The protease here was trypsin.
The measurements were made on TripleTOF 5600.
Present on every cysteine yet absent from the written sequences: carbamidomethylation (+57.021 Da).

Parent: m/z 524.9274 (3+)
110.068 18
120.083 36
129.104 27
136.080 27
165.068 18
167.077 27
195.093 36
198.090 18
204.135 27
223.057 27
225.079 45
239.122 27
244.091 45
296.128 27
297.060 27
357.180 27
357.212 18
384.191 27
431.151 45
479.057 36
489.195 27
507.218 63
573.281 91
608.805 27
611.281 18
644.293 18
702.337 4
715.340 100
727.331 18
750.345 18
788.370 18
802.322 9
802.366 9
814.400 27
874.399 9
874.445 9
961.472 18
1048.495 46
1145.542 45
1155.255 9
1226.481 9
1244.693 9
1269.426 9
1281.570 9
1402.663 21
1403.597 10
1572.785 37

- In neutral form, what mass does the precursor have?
  The neutral mass is 1571.760 Da, from (m/z − 1.00728) × 3.

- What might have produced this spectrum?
  LGDAAPSFVADSTHGK
Assignment confidence: 0.99
Close rivals: none

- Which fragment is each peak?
  120.083: imm(F); 204.135: y2; 244.091: int GDA; 357.180: b4; 573.281: y11²⁺; 608.805: y12²⁺; 644.293: y6; 715.340: y7; 814.400: y8; 961.472: y9; 1048.495: y10; 1145.542: y11; 1402.663: y14

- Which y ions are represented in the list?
  y2, y6, y7, y8, y9, y10, y11, y12 and y14.

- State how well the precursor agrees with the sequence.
  Referenced to the computed m/z of 524.9266, the error is +1.5 ppm.